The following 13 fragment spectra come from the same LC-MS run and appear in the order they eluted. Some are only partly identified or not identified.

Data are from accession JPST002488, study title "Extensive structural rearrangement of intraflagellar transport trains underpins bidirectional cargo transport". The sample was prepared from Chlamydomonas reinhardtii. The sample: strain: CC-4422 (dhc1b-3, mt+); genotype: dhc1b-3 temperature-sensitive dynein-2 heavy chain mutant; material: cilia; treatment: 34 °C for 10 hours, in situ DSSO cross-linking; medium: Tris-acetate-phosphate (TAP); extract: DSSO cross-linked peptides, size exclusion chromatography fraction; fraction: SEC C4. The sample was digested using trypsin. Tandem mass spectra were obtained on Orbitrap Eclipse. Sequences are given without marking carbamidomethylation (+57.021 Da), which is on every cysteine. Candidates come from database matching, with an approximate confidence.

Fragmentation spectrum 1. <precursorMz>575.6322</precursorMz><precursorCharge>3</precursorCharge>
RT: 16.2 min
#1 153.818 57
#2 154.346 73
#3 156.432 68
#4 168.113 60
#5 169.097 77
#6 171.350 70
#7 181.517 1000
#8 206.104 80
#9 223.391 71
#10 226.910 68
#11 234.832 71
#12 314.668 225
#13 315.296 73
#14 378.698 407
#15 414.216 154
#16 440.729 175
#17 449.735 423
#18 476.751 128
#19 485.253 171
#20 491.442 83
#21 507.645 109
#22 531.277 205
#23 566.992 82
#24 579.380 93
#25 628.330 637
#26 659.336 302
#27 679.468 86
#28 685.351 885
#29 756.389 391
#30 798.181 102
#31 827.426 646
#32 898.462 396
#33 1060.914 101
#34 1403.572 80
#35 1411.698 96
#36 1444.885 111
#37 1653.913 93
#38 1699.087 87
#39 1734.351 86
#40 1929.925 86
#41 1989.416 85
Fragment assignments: y5 531.277 | y6 628.330 | y6++ 314.668 | y7 685.351 | b7 659.336 | b8 756.389 | b8++ 378.698 | b9 827.426 | b9++ 414.216 | b10 898.462 | b10++ 449.735 | b11++ 485.253 | b10-H2O++ 440.729 | internal-PA 169.097
Peptide candidates:
1. KTAAATDPAAAAGPPAESK [high, 90%]
Share of listed intensity explained: 61%
Protein's organism: Chlamydomonas reinhardtii

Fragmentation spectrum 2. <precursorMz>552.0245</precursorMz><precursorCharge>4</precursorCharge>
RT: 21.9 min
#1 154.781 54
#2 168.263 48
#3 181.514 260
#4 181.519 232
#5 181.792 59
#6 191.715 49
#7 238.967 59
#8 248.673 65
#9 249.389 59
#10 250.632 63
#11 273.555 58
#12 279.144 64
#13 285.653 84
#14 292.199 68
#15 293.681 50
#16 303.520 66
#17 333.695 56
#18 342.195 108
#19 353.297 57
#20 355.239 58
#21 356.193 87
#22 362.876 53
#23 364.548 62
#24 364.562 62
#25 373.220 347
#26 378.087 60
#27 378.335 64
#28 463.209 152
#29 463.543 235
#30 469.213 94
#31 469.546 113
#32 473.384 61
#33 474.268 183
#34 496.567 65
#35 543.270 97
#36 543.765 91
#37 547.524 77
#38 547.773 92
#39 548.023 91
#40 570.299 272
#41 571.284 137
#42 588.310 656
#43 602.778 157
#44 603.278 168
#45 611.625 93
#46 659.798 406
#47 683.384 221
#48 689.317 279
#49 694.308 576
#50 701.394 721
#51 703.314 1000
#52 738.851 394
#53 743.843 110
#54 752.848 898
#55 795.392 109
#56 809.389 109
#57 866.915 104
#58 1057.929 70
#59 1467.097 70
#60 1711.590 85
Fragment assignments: y3 373.220 | y4 474.268 | y5 588.310 | y6 701.394 | b13++ 602.778 | b14++ 659.798 | b15++ 703.314 | b15+++ 469.213 | b16++ 752.848 | b17++ 809.389 | b19+++ 611.625 | y3-NH3 356.193 | y5-H2O 570.299 | y5-NH3 571.284 | y5-H2O++ 285.653 | y6-H2O 683.384 | y6-H2O++ 342.195 | b15-H2O++ 694.308 | b16-H2O++ 743.843 | parent-H2O++++ 547.524 | parent-NH3++++ 547.773 | b15+++ isotope 469.546 | parent-NH3++++ isotope 548.023 | b13++ isotope 603.278
Peptide candidates:
1. DRGGAAGGADRGYNSVLNTPTR [high, 90%]
Share of listed intensity explained: 66%
Protein's organism: Chlamydomonas reinhardtii

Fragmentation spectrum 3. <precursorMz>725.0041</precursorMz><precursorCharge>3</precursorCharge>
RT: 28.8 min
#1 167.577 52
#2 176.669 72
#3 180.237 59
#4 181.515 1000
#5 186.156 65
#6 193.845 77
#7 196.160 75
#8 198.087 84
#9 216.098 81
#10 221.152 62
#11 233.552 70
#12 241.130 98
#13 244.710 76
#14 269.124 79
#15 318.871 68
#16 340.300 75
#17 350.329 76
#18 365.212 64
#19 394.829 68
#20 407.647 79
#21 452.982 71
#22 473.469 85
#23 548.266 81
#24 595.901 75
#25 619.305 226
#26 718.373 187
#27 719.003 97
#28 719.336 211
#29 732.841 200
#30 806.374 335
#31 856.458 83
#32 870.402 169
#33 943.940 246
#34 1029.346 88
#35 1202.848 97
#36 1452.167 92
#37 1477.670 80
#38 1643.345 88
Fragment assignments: y5 548.266 | y6 619.305 | y7 718.373 | y14++ 732.841 | y15++ 806.374 | y16++ 870.402 | y17++ 943.940 | b3 216.098 | b3-H2O 198.087 | b4-H2O 269.124 | parent-H2O+++ 719.003 | parent-NH3+++ 719.336
Peptide candidates:
1. GGTAFQFGACKDSQVAADTNK [high, 90%]
Share of listed intensity explained: 41%
Protein's organism: Chlamydomonas reinhardtii

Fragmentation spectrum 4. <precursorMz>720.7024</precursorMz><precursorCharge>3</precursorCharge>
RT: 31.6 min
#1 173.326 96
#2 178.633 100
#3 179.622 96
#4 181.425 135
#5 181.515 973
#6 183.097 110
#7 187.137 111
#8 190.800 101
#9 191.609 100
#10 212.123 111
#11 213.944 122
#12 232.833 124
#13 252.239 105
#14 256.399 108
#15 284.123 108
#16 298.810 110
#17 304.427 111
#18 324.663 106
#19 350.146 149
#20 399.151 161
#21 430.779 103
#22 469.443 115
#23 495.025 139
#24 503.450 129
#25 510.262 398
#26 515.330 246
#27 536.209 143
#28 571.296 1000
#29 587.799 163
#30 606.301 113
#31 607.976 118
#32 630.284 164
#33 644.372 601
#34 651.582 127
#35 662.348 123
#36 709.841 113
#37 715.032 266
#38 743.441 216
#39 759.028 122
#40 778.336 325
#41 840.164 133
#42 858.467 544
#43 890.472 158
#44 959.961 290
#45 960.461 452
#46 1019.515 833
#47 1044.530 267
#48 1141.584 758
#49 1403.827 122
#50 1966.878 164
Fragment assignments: y4 515.330 | y5 644.372 | y6 743.441 | y7 858.467 | y9 1044.530 | y10 1141.584 | y10++ 571.296 | y17++ 959.961 | b8 890.472 | b9 1019.515 | b9++ 510.262 | parent-NH3+++ 715.032 | internal-EPG 284.123 | internal-PDH 350.146 | internal-PGED 399.151 | internal-PDHGE 536.209 | y17++ isotope 960.461
Peptide candidates:
1. IKPDHGELEPGEDVEIQVR [high, 90%]
Share of listed intensity explained: 57%
Protein's organism: Chlamydomonas reinhardtii

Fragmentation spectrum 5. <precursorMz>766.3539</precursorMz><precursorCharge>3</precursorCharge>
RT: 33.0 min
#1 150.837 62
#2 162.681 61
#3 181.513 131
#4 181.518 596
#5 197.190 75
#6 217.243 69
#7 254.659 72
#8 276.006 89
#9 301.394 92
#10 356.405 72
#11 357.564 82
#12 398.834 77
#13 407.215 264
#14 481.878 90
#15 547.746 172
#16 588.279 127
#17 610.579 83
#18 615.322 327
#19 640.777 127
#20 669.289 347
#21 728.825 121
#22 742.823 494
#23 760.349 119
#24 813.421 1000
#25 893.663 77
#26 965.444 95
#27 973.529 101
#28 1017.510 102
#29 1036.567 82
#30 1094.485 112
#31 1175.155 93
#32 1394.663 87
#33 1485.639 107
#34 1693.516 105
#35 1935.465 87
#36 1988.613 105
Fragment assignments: y5 615.322 | y7 813.421 | y7++ 407.215 | y9 1017.510 | b9 965.444 | b10 1094.485 | b10++ 547.746 | b12++ 640.777 | b13++ 669.289 | b14++ 742.823 | parent-H2O+++ 760.349
Peptide candidates:
1. CGGHLGHVFEGEGFPTPTNQR [high, 90%]
Share of listed intensity explained: 54%
Protein's organism: Chlamydomonas reinhardtii

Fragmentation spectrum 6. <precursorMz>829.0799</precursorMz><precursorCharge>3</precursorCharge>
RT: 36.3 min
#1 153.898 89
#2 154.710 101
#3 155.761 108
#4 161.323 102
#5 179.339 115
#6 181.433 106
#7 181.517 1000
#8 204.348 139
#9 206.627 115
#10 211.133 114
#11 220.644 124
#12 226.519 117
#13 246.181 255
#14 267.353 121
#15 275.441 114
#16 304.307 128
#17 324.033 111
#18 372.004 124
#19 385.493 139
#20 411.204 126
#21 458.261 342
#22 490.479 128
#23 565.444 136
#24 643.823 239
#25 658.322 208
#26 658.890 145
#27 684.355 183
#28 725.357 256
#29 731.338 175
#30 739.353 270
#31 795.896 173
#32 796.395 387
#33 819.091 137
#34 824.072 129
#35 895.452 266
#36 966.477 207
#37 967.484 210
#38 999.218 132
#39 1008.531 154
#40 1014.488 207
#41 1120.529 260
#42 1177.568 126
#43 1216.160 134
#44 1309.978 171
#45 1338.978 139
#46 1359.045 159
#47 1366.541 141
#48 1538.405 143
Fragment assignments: y2 246.181 | y4 458.261 | y6 684.355 | y8 895.452 | y9 1008.531 | b9 966.477 | b11 1177.568 | b13++ 739.353 | b14++ 795.896 | b18++ 1014.488 | b20++ 1120.529 | b8-NH3++ 411.204 | b9 isotope 967.484
Peptide candidates:
1. GRYYGALGQPNHYIPNPEPDVK [high, 90%]
Share of listed intensity explained: 32%
Protein's organism: Chlamydomonas reinhardtii

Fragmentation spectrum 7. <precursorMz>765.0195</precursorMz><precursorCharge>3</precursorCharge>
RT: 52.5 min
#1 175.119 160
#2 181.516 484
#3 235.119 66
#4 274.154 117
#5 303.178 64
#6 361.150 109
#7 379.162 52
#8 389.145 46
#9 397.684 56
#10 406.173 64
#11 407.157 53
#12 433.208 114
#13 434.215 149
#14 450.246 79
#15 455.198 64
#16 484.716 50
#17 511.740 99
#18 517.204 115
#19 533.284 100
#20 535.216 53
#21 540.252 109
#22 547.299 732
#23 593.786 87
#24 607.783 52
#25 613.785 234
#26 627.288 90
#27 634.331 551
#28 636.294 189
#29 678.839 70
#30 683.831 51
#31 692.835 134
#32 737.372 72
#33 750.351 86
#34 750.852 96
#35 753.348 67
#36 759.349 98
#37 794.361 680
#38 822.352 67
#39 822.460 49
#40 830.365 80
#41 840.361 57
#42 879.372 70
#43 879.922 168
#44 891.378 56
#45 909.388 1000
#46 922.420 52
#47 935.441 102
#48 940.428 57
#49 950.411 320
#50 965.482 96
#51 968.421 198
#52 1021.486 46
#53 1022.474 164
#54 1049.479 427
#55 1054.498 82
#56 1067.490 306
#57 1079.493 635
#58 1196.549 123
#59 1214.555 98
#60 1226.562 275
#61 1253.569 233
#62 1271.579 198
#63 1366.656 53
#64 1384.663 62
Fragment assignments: y1 175.119 | y2 303.178 | y3 450.246 | y4 547.299 | y4++ 274.154 | y5 634.331 | y6 794.361 | y6++ 397.684 | y7 909.388 | y7++ 455.198 | y8 1022.474 | y8++ 511.740 | y9 1079.493 | y9++ 540.252 | y10 1226.562 | y10++ 613.785 | y16++ 879.922 | b4 407.157 | b5 535.216 | b8 840.361 | b10 968.421 | b10++ 484.716 | b11 1067.490 | b12 1214.555 | b12++ 607.783 | b13 1271.579 | b13++ 636.294 | b14 1384.663 | b14++ 692.835 | b15++ 750.351 | b16++ 830.365 | y7-H2O 891.378 | y17-NH3++ 935.441 | b4-H2O 389.145 | b5-H2O 517.204 | b8-H2O 822.352 | b9-H2O 879.372 | b10-H2O 950.411 | b11-H2O 1049.479 | b12-H2O 1196.549 | b13-H2O 1253.569 | b13-H2O++ 627.288 | b14-H2O 1366.656 | b14-H2O++ 683.831 | a4 379.162 | a10 940.428 | parent-NH3+++ 759.349 | internal-PH 235.119 | internal-GGYQ 406.173 | internal-FGLD 433.208 | internal-QPHA 434.215 | internal-PHAGAV 533.284 | b15++ isotope 750.852
Peptide candidates:
1. EGGYQPHAGAVFGLDCSPFQR [very high, 99%]
Share of listed intensity explained: 89%
Protein's organism: Chlamydomonas reinhardtii

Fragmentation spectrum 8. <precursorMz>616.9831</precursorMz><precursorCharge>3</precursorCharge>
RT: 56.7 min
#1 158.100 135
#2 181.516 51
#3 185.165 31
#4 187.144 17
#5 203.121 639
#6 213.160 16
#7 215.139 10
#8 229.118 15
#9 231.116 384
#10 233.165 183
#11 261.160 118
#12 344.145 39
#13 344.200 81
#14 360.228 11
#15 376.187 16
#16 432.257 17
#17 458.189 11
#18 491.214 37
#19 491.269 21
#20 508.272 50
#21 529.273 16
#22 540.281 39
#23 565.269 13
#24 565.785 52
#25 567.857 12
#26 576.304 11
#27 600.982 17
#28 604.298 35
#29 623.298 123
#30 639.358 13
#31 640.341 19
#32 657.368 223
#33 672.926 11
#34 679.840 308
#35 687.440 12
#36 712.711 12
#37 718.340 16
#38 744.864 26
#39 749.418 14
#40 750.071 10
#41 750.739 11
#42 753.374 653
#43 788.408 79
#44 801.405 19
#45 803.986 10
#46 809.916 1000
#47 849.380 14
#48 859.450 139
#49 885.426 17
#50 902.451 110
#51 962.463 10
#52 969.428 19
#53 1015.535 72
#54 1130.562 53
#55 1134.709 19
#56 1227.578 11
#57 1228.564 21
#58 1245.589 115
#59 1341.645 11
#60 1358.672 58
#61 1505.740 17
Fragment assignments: y3 432.257 | y5 657.368 | y6 788.408 | y7 902.451 | y8 1015.535 | y8++ 508.272 | y9 1130.562 | y9++ 565.785 | y10 1245.589 | y10++ 623.298 | y11 1358.672 | y11++ 679.840 | y12 1505.740 | y12++ 753.374 | y13++ 809.916 | y13+++ 540.281 | y14++ 859.450 | b2 231.116 | b3 344.200 | b4 491.269 | y5-H2O 639.358 | y5-NH3 640.341 | y7-NH3 885.426 | y10-H2O 1227.578 | y10-NH3 1228.564 | y11-NH3 1341.645 | y12-NH3++ 744.864 | y13-NH3++ 801.405 | a2 203.121 | internal-VI-CO 185.165 | internal-VI 213.160 | internal-ID 229.118 | internal-IF-CO 233.165 | internal-IF 261.160 | internal-IDD 344.145 | internal-VIF 360.228 | internal-FID 376.187 | internal-DDLN 458.189 | internal-FIDD 491.214
Peptide candidates:
1. MVIFIDDLNMPQREK [very high, 99%]
Share of listed intensity explained: 91%
Protein's organism: Chlamydomonas reinhardtii

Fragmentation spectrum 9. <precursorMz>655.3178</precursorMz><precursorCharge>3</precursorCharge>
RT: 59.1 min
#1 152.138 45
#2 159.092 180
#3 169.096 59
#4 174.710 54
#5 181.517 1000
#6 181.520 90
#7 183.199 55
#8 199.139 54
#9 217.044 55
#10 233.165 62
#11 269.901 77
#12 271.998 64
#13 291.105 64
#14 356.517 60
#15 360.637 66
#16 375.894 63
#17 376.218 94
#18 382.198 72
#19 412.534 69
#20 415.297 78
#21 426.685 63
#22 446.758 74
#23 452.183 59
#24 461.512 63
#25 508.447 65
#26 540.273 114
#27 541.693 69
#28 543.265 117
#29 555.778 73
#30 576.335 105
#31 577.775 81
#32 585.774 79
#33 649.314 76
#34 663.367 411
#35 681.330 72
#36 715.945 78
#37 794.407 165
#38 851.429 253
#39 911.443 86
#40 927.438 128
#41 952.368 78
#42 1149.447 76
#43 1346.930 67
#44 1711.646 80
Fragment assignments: y3 376.218 | y5 576.335 | y6 663.367 | y7 794.407 | y8 851.429 | b8 927.438 | b10++ 585.774 | a2 233.165 | parent-H2O+++ 649.314 | immonium W 159.092
Peptide candidates:
1. LFAHPVM(ox)DWGMSSLTQK [high, 90%]
Share of listed intensity explained: 32%
Protein's organism: Chlamydomonas reinhardtii

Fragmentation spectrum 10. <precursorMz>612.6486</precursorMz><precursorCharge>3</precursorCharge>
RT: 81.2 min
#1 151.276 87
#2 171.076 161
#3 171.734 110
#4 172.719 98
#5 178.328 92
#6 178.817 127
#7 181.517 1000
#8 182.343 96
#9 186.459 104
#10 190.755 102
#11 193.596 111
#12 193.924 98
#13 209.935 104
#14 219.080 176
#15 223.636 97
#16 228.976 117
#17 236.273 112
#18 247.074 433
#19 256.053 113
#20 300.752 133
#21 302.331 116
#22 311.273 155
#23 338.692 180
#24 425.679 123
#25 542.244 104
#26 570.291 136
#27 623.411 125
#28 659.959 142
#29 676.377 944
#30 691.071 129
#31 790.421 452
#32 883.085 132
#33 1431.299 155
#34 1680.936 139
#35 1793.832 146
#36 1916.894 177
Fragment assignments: y6 676.377 | y6++ 338.692 | y7 790.421 | b2 247.074 | a2 219.080
Peptide candidates:
1. DMISGSLGSVVNPSGFLR [low, 60%]

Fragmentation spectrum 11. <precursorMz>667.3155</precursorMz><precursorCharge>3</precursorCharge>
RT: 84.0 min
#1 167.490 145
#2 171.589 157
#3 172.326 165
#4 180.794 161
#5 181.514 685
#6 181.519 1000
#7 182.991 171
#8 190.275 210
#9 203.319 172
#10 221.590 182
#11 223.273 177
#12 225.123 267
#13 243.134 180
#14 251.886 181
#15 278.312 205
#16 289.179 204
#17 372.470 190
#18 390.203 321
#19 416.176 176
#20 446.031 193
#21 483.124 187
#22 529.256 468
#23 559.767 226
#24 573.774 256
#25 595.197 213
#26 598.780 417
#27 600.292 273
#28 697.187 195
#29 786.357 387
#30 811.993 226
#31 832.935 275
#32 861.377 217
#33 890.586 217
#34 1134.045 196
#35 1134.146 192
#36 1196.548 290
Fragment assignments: y4 529.256 | y5 600.292 | y7 786.357 | y11 1196.548 | y11++ 598.780 | b2 243.134 | b3 390.203 | b2-H2O 225.123
Peptide candidates:
1. (ac)-SIFWEVPNAQGEAPCPR [high, 90%]
Share of listed intensity explained: 28%

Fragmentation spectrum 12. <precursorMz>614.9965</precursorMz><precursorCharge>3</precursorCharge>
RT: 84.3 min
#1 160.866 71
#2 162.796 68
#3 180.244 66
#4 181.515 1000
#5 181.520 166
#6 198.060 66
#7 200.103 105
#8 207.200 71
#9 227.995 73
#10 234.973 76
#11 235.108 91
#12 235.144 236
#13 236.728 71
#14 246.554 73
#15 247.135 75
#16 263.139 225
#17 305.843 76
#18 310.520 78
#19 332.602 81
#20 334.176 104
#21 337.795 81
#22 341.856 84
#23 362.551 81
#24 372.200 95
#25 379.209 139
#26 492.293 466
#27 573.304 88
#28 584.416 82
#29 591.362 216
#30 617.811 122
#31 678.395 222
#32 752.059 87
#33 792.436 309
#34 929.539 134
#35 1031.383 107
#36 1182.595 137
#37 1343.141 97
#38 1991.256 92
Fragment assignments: y3 379.209 | y4 492.293 | y5 591.362 | y6 678.395 | y7 792.436 | y10 1182.595 | b2 263.139 | b3 334.176 | a2 235.144
Peptide candidates:
1. YVATLIDFQNSVLGFR [very high, 99%]
Share of listed intensity explained: 37%
Protein's organism: Chlamydomonas reinhardtii

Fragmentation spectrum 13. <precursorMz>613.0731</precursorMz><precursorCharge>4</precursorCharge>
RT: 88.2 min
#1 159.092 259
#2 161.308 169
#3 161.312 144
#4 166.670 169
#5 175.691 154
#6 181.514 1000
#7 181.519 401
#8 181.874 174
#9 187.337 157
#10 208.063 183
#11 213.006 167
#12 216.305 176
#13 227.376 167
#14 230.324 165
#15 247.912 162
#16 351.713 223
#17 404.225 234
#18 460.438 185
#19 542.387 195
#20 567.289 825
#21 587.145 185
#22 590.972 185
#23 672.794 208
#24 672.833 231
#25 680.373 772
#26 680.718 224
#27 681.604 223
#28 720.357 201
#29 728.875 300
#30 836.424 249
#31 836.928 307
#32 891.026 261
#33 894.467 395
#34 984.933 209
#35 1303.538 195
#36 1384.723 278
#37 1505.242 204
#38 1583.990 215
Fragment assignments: y3 404.225 | y4 567.289 | y5 680.373 | y7 894.467 | b13++ 728.875 | b13-NH3++ 720.357 | immonium W 159.092
Peptide candidates:
1. WTEVSDLREVAGLVDVLYQTR [high, 90%]
Share of listed intensity explained: 29%
Protein's organism: Chlamydomonas reinhardtii